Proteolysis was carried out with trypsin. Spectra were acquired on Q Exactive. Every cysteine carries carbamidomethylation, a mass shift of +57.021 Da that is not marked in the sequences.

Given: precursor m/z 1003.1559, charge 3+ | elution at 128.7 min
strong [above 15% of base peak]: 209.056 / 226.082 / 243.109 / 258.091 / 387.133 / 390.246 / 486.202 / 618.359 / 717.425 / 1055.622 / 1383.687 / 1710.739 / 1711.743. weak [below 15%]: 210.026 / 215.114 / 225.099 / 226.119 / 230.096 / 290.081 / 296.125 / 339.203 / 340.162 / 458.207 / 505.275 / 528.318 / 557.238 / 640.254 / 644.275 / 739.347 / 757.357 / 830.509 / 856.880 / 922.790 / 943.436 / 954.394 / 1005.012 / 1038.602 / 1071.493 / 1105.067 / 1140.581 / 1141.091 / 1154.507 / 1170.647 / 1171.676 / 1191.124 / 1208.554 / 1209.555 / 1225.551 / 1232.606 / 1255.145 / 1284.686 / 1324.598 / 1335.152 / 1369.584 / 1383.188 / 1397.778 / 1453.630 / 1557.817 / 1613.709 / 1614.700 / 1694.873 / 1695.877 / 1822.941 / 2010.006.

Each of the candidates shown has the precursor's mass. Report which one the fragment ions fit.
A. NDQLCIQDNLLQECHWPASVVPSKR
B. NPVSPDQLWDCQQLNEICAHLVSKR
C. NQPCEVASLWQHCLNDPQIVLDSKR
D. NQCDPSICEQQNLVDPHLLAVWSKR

C, namely NQPCEVASLWQHCLNDPQIVLDSKR.

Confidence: confident, 99%
Marked peaks: 215.114 = a2 | 225.099 = b2-H2O | 226.082 = b2-NH3 | 226.119 = int(QP) | 230.096 = int(PC-CO) | 243.109 = b2 | 258.091 = int(PC) | 290.081 = int(CE) | 339.203 = int(PQI) | 340.162 = b3 | 387.133 = int(PCE) | 390.246 = y3 | 486.202 = int(PCEV) | 505.275 = y4 | 528.318 = y9 2+ | 557.238 = int(PCEVA) | 618.359 = y5 | 644.275 = int(PCEVAS) | 717.425 = y6 | 830.509 = y7 | 1005.012 = y16 2+ | 1038.602 = y9-NH3 | 1055.622 = y9 | 1105.067 = y18 2+ | 1140.581 = y19 2+ | 1141.091 = y19 2+ isotope | 1170.647 = y10 | 1284.686 = y11 | 1383.188 = y23 2+ | 1397.778 = y12 | 1557.817 = y13 | 1694.873 = y14 | 1695.877 = y14 isotope | 1822.941 = y15